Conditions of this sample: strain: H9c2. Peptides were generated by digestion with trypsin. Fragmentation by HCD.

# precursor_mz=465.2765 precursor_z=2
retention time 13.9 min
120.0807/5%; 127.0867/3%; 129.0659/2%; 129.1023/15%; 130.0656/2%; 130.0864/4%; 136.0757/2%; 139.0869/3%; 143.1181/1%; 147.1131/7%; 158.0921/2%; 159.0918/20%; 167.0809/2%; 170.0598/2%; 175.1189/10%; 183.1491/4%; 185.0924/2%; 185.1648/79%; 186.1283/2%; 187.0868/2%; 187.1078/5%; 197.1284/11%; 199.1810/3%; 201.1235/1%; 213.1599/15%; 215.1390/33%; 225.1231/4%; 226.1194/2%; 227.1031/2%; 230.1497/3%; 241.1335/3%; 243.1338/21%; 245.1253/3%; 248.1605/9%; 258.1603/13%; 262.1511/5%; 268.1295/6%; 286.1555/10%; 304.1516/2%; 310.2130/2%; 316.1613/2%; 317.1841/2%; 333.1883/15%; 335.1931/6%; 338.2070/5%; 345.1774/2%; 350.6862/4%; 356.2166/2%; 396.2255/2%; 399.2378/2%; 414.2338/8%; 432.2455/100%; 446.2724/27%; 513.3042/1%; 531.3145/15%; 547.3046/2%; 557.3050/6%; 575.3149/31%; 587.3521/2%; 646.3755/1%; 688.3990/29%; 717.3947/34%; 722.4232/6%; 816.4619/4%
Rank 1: LVWVPSTK - near certain, 99%
Modified residues: none
Calculated monoisotopic mass: 928.5382 Da
Mass error: +0.3 ppm
Bonds covered: 7 of 7
Precursor neutral mass: 928.538 Da
Peak assignments: y1 = 147.1131; y2 = 248.1605; y3 = 335.1931; y4 = 432.2455; y5 = 531.3145; y6 = 717.3947; y7 = 816.4619; b2 = 213.1599; b3 = 399.2378; y1-H2O = 129.1023; y1-NH3 = 130.0864; y2-H2O = 230.1497; y3-H2O = 317.1841; y4-H2O = 414.2338; y5-H2O = 513.3042; y6-NH3^2 = 350.6862; a2 = 185.1648; internal-PS-H2O = 167.0809; internal-PS = 185.0924; internal-VP = 197.1284; internal-VW-CO = 258.1603; internal-VW = 286.1555; immonium W = 159.0918